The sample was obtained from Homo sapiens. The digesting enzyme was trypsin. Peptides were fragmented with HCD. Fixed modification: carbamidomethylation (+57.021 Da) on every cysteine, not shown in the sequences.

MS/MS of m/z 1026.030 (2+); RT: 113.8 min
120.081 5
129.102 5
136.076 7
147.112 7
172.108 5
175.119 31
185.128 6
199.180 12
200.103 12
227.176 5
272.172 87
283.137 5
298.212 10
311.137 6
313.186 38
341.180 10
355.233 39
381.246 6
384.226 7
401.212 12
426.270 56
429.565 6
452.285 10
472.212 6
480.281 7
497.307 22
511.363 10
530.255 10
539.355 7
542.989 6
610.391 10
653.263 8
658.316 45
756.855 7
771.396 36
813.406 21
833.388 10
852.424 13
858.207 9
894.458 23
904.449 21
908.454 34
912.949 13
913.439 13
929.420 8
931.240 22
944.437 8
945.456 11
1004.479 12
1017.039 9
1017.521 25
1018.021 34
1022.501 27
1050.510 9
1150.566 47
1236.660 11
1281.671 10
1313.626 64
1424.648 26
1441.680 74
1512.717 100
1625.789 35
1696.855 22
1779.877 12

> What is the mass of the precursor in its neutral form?
The value is 2050.045 Da, the product of (m/z − 1.00728) and 2.

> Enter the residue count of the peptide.
Its length is 17 residues.

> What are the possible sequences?
LLQALAQYQNHLQEQ(deam)PR (prob. 99%)

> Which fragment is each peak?
136.076 is Imm-Y | 172.108 is int(QA-CO) | 175.119 is y1 | 185.128 is int(AL) | 199.180 is a2 | 200.103 is int(QA) | 227.176 is b2 | 272.172 is y2 | 313.186 is int(LQA) | 355.233 is b3 | 384.226 is int(QALA) | 401.212 is y3 | 426.270 is b4 | 511.363 is a5 | 530.255 is y4 | 539.355 is b5 | 610.391 is b6 | 658.316 is y5 | 756.855 is y12(2+) | 771.396 is y6 | 813.406 is y13(2+) | 904.449 is y15-NH3(2+) | 908.454 is y7 | 912.949 is y15(2+) | 1004.479 is y8-H2O | 1017.039 is precursor-H2O(2+) | 1017.521 is precursor-NH3(2+) | 1018.021 is precursor-NH3(2+) M+1 | 1022.501 is y8 | 1150.566 is y9 | 1313.626 is y10 | 1424.648 is y11-NH3 | 1441.680 is y11 | 1512.717 is y12 | 1625.789 is y13 | 1696.855 is y14 | 1779.877 is b15

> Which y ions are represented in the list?
y1, y2, y3, y4, y5, y6, y7, y8, y9, y10, y11, y12, y13, y14 and y15.